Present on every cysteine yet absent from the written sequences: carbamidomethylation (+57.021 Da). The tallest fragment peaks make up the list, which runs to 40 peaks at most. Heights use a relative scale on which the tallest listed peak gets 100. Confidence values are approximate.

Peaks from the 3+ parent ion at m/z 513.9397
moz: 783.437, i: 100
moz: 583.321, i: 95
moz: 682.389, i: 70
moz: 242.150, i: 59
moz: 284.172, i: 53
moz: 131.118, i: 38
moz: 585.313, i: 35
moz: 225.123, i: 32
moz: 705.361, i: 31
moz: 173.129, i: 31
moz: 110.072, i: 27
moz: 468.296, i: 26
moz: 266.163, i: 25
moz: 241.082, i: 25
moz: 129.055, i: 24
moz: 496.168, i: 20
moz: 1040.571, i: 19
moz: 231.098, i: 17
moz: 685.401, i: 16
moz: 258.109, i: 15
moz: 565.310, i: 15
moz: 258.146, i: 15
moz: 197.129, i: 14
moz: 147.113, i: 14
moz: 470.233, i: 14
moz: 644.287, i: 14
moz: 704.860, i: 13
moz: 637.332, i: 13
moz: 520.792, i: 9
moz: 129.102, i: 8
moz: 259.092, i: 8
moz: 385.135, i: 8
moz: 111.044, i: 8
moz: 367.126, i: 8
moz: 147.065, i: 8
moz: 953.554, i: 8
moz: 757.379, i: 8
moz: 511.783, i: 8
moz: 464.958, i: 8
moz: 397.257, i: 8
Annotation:
Imm-H 110.07
y1-H2O 129.10
y1 147.11
b2-NH3 225.12
EE-CO internal 231.10
EE-H2O internal 241.08
b2 242.15
QE internal 258.11
SGL internal 258.15
EE internal 259.09
y2-H2O 266.16
y2 284.17
y3 397.26
y4 468.30
y10-H2O²⁺ 511.78
y10²⁺ 520.79
y5-H2O 565.31
y5 583.32
y11²⁺ 585.31
b6 644.29
y6 682.39
y13-H2O²⁺ 704.86
b7 757.38
y7 783.44
y9 953.55
y10 1040.57
Top candidate: LQEESGLTVDALHK [0.99]
Formula: C66H110N18O24; Monoisotopic mass: 1538.7940 Da; Intensity explained: 75%; Cleavages seen: 12 of 13; Source protein: Oxidized purine nucleoside triphosphate hydrolase (NUDT1, P36639); Location: 53-66; Taxon: Homo sapiens; Measured neutral mass: 1538.797 Da

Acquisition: The sample is from Homo sapiens. The data were collected using HCD fragmentation.